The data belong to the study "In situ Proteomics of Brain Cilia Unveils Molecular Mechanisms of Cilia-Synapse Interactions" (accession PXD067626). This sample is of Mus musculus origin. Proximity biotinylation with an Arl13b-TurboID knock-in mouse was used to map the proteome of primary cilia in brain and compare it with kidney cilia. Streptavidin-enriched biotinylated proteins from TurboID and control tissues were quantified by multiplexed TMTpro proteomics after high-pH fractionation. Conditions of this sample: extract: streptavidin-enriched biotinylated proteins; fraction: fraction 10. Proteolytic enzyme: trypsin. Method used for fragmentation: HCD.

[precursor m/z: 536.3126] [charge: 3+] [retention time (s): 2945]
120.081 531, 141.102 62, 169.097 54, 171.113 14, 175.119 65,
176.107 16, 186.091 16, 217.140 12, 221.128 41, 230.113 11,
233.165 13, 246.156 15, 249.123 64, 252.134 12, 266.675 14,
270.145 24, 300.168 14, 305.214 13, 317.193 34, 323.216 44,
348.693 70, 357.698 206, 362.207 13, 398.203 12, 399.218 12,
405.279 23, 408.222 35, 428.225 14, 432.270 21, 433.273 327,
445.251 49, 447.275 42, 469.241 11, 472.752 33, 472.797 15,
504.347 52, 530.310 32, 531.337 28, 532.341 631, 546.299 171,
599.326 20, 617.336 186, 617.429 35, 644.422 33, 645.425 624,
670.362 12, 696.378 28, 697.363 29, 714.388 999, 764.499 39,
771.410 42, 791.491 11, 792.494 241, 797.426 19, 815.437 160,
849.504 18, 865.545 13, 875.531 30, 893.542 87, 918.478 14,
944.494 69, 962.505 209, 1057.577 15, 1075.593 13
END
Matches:
* [+304.2071]-QVLFTPATQAAR (confidence 99%)
Mods: a TMTpro tag on the N-terminus | Calculated mass: 1605.9163 Da | Error: -0.2 ppm | Intensity explained: 94% | Backbone bonds with an ion: 11 of 11 | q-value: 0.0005 | Measured neutral mass: 1605.916 Da | Residues whose order the peaks leave open: none
Peaks accounted for: 120.081 [F immonium]; 141.102 [PA-CO internal]; 169.097 [PA internal]; 175.119 [y1]; 221.128 [FT-CO internal]; 230.113 [TQ internal]; 246.156 [y2]; 249.123 [FT internal]; 252.134 [TPA-H2O internal]; 270.145 [TPA internal]; 300.168 [y3-NH3]; 305.214 [intact tag]; 317.193 [y3]; 348.693 [y7-H2O++]; 357.698 [y7++]; 362.207 [LFT internal]; 398.203 [PATQ internal]; 399.218 [y8-H2O++]; 405.279 [a1]; 408.222 [y8++]; 428.225 [y4-NH3]; 433.273 [b1]; 445.251 [y4]; 469.241 [PATQA internal]; 472.752 [y9-H2O++]; 504.347 [a2]; 530.310 [precursor-H2O+++]; 532.341 [b2]; 546.299 [y5]; 599.326 [y6-H2O]; 617.336 [y6]; 617.429 [a3]; 645.425 [b3]; 696.378 [y7-H2O]; 697.363 [y7-NH3]; 714.388 [y7]; 764.499 [a4]; 792.494 [b4]; 797.426 [y8-H2O]; 815.437 [y8]; 865.545 [a5]; 875.531 [b5-H2O]; 893.542 [b5]; 944.494 [y9-H2O]; 962.505 [y9]; 1057.577 [y10-H2O]; 1075.593 [y10]